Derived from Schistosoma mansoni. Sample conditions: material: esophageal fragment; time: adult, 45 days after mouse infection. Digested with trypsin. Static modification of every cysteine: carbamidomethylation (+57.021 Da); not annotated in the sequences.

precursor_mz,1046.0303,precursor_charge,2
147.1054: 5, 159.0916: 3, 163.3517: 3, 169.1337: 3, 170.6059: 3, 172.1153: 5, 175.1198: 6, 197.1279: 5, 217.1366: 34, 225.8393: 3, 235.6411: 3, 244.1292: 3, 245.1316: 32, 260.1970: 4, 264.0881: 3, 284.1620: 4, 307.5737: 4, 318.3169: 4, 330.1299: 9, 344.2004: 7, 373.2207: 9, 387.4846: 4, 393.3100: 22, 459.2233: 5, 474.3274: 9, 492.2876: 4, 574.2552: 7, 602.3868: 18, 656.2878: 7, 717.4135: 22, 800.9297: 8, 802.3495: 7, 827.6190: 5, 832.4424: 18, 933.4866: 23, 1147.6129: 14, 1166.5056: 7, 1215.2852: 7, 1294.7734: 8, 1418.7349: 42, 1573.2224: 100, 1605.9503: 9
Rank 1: MLVDDVGDVTITN(+0.98)DGATILK (high)
Molecular formula: C89H151N21O34S | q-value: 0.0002 | Observed mass: 2090.046 Da | Order not shown by the fragments: M1-L2, G7-V9, T10-I11, G15-A16, T17-I18, L19-K20
Interpreted peaks: 217.1366 -> a2, 245.1316 -> b2, 260.1970 -> y2, 330.1299 -> internal VDD, 344.2004 -> b3, 459.2233 -> b4, 474.3274 -> y4, 574.2552 -> b5, 602.3868 -> y6, 717.4135 -> y7, 832.4424 -> y8, 933.4866 -> y9, 1147.6129 -> y11, 1418.7349 -> y14